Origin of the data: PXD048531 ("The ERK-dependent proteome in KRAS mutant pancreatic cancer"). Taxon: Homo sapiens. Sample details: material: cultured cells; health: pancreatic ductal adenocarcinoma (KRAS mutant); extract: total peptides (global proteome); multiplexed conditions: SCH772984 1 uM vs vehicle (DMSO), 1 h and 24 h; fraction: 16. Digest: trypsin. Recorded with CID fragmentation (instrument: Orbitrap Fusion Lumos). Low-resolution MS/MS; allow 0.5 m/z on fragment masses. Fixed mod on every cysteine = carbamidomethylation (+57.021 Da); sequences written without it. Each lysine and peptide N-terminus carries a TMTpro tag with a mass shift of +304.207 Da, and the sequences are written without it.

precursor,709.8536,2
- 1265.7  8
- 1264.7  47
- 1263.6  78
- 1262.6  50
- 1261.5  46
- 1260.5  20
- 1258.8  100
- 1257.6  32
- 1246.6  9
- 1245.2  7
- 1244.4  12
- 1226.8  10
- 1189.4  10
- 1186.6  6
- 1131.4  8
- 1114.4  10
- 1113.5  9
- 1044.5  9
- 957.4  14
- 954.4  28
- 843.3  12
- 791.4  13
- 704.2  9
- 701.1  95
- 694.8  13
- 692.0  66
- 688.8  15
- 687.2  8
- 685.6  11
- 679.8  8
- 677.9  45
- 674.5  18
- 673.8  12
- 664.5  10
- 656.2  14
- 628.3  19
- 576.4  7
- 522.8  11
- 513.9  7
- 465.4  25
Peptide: CYSQNSSLR
Estimated confidence: confident
Elemental formula: C52[13C]7H96N16[15N]2O20S
Theoretical neutral mass: 1417.6945 Da
Species: Homo sapiens
Marked peaks: {"701.1": "p-H2O²⁺", "954.4": "y8", "465.4": "b1", "628.3": "b2", "957.4": "b5", "791.4": "y7", "843.3": "b4", "1244.4": "b8", "1114.4": "b7-NH3", "1044.5": "b6", "1113.5": "b7-H2O", "1131.4": "b7", "576.4": "y5"}